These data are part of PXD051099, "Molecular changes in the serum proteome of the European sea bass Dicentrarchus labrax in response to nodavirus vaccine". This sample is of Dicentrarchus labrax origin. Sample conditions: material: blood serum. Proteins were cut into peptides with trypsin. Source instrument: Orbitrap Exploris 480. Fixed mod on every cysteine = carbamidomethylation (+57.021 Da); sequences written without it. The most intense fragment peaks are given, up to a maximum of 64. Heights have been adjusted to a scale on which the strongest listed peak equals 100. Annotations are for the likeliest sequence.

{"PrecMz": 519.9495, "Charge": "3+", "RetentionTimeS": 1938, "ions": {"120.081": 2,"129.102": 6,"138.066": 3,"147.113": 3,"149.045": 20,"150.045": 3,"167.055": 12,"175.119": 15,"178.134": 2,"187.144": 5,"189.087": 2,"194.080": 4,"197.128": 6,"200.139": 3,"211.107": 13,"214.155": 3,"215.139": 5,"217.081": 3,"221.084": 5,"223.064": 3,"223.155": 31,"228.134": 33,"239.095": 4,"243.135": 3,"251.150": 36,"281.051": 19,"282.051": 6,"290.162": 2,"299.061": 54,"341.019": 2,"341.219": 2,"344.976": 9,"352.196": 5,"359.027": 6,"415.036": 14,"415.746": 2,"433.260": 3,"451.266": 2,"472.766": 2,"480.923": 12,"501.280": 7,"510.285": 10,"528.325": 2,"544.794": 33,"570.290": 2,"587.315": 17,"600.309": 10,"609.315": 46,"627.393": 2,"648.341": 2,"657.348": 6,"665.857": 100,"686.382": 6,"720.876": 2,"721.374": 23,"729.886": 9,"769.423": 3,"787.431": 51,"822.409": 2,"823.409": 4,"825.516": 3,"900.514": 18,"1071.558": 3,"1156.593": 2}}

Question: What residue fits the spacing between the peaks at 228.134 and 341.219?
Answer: The residue matching the gap of 113.085 is leucine or isoleucine (L/I), residue mass 113.084.

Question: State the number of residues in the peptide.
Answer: Residues: 14.

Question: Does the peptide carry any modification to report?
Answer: No, nothing to report.

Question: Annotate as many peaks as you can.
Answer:
  175.12 y1
  415.75 y7++
  472.77 y8++
  501.28 y9++
  544.79 y10++
  609.32 y11++
  665.86 y12++
  729.89 y13++
  228.13 b2
  341.22 b3
  528.33 y4-NH3
  627.39 y5-NH3
  1071.56 y10-NH3
  600.31 y11-H2O++
  657.35 y12-NH3++
  720.88 y13-H2O++
  721.37 y13-NH3++
  211.11 b2-NH3
  200.14 a2
  187.14 int. TL-CO
  189.09 int. ES-CO
  197.13 int. TL-H2O
  215.14 int. TL
  217.08 int. ES
  243.14 int. IE

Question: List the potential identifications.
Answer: VQIESGNGEVTLRR [0.99]
Another precursor seems to contribute: HLTVPVSER (2+, m/z 519.29): b2 251.15, b3 352.20, b4 451.27, y5 587.32, y6 686.38, y7 787.43, y8 900.51